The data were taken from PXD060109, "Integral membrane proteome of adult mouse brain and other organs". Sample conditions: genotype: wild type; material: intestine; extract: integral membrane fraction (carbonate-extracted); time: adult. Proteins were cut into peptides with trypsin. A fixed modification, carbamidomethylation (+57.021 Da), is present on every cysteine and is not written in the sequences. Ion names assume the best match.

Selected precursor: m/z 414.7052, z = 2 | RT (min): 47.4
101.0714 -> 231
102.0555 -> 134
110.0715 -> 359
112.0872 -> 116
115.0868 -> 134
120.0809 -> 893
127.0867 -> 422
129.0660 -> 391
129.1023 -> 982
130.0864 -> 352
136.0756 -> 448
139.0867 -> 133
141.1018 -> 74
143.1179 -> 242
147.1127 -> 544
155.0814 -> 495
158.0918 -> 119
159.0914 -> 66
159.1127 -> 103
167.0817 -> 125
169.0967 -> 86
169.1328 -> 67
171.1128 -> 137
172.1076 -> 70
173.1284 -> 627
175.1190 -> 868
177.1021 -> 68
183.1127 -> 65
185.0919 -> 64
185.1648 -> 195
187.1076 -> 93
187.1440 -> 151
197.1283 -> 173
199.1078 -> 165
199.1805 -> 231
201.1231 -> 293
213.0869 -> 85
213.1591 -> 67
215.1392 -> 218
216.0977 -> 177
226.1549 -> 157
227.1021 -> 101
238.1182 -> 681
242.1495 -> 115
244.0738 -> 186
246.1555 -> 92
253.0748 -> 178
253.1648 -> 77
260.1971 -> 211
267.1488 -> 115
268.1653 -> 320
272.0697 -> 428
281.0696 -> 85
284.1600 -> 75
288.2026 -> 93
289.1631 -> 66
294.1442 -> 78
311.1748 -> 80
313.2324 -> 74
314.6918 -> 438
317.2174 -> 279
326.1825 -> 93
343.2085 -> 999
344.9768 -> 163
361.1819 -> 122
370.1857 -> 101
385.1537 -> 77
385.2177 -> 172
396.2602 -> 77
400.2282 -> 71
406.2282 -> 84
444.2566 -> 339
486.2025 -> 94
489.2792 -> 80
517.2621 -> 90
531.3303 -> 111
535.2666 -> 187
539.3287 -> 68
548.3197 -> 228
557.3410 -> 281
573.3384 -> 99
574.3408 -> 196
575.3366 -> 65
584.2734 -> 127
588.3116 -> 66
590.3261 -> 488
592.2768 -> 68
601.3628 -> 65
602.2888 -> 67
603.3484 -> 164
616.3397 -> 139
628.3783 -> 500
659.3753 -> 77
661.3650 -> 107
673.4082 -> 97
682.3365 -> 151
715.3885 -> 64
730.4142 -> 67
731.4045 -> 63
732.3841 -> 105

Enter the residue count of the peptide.
7 residues in total.

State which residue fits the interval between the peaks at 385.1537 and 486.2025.
Between the peaks lies a gap of 101.0488, matching threonine (T), for which the residue mass is 101.0477.

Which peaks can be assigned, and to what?
y1 (175.12) | y2 (246.16) | y3 (343.21) | y4 (444.26) | y5 (557.34) | b2 (272.07) | b3 (385.15) | b4 (486.20) | y1-17 (158.09) | y3-17 (326.18) | y5-18 (539.33) | a2 (244.07) | imm Q (101.07) | imm R-17 (112.09)

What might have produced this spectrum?
[Gln->pyro-Glu]-QCLTPAR [almost certain]

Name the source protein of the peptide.
ATP-binding cassette sub-family D member 1 (Abcd1, P48410), residues 38 to 44.

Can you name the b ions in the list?
b2, b3 and b4.